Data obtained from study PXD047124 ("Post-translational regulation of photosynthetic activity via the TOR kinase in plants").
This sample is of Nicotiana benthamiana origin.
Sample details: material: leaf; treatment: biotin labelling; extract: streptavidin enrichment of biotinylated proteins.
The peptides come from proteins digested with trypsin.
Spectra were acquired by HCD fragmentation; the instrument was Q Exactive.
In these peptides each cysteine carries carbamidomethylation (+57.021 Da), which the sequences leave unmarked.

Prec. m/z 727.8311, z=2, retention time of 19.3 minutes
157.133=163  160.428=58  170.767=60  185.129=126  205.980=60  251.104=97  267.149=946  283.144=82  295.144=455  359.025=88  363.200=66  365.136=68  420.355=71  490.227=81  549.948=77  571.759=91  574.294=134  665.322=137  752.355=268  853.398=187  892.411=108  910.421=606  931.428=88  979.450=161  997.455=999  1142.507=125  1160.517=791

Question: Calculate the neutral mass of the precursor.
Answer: The expression (m/z − 1.00728) × 2 evaluates to 1453.648 Da.

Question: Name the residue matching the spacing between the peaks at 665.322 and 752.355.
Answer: Observed difference: 87.033. Matching residue: serine (S). Residue mass: 87.032.

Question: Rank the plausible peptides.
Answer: FFYSGTSSSQTSR
Confidence: 0.99
Alternatives: none close

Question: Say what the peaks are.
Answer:
251.10 YS internal
267.15 a(2)+
295.14 b(2)+
363.20 y(3)+
490.23 y(10)-H2O++
571.76 y(11)-H2O++
665.32 y(6)+
752.36 y(7)+
853.40 y(8)+
892.41 y(9)-H2O+
910.42 y(9)+
979.45 y(10)-H2O+
997.46 y(10)+
1142.51 y(11)-H2O+
1160.52 y(11)+

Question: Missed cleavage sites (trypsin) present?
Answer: Missed sites: 0.